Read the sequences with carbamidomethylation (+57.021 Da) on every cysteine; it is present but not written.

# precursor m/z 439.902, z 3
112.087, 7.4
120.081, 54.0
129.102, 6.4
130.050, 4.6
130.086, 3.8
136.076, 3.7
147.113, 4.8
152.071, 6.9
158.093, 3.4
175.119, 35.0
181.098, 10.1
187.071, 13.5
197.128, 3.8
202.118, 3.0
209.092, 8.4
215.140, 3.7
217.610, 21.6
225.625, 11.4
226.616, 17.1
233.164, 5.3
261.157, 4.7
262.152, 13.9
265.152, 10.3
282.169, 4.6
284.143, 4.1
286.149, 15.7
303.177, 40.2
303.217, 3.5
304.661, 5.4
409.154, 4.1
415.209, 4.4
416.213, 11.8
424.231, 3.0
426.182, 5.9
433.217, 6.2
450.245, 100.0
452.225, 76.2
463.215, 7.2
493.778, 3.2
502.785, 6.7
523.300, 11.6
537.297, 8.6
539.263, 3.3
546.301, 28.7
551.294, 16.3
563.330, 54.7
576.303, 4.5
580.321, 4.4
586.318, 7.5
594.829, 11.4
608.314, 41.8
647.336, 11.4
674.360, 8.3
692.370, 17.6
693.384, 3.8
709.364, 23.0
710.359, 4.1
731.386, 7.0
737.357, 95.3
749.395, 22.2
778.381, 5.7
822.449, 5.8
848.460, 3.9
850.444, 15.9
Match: EPSRVGELFQR
How sure: high, 99%
Formula: C57H92N18O18
Calculated monoisotopic mass: 1316.6837 Da
Bonds covered: 10 of 10
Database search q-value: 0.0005
Precursor neutral mass: 1316.684 Da
Stretches of unproven order: none
Ion assignments:
* 112.087 = immonium R-NH3
* 120.081 = immonium F
* 158.093 = y1-NH3
* 175.119 = y1
* 187.071 = internal-GE
* 209.092 = b2-H2O
* 225.625 = y3(2+)
* 226.616 = b4-H2O(2+)
* 282.169 = y4(2+)
* 286.149 = y2-NH3
* 303.177 = y2
* 304.661 = b6-H2O(2+)
* 433.217 = y3-NH3
* 450.245 = y3
* 452.225 = b4-H2O
* 493.778 = y8-H2O(2+)
* 502.785 = y8(2+)
* 537.297 = y9-H2O(2+)
* 546.301 = y9(2+)
* 551.294 = b5-H2O
* 563.330 = y4
* 586.318 = y10-NH3(2+)
* 594.829 = y10(2+)
* 608.314 = b6-H2O
* 674.360 = y5-H2O
* 692.370 = y5
* 731.386 = y6-H2O
* 737.357 = b7-H2O
* 749.395 = y6
* 848.460 = y7
* 850.444 = b8-H2O

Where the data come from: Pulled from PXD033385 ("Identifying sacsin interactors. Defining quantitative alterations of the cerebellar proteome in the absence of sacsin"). Species in the dataset: Homo sapiens and Mus musculus. Recorded for this sample: strain: C57BL/6; material: cerebellum; genotype: wild type; extract: whole tissue lysate (8 M urea); method: Orbitrap Exploris 480. Peptides were produced with trypsin as the protease. MS2 fragmentation method: HCD.